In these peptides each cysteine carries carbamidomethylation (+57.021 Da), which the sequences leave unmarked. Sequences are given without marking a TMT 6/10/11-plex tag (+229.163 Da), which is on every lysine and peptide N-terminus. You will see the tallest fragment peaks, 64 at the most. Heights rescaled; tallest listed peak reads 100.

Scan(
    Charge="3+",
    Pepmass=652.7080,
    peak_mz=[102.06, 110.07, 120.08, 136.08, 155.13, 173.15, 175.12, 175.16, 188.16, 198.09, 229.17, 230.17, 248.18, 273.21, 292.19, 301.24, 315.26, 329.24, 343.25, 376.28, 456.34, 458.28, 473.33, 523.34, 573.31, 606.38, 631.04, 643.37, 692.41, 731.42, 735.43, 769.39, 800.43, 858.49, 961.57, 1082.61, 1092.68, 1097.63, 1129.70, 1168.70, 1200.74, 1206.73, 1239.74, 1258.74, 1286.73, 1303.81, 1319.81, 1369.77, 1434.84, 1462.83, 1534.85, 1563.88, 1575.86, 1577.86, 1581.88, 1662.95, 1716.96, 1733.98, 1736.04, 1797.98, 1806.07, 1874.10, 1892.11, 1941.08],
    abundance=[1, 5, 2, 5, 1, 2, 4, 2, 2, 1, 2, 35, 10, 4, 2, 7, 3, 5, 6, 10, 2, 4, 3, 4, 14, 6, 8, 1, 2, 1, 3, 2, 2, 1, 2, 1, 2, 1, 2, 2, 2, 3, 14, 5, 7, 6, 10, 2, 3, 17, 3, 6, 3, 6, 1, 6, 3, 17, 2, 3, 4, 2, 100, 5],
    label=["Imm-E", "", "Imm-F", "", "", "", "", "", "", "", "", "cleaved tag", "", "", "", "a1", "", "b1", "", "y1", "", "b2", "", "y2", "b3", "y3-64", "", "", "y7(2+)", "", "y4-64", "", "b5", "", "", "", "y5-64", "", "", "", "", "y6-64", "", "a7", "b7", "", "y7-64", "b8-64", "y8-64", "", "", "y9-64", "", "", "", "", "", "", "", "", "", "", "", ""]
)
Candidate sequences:
1. VEDINKEM[+15.9949]FK, probability 90%
Modifications: oxidation on M8 | Chemical formula: C79[13C]12H149N16[15N]3O25S | Theoretical neutral mass: 1955.1006 Da | Precursor mass error: +0.8 ppm | Intensity explained: 33% | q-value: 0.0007 | Residues whose order the peaks leave open: I4-N5, K6-E7

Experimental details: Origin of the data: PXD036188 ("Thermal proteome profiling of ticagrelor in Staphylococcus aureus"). Sample organism: Staphylococcus aureus. Experimental condition: tmt mix: ticagrelor doses and temperatures (2D thermal proteome profiling). The protease here was trypsin. Data were collected on Q Exactive.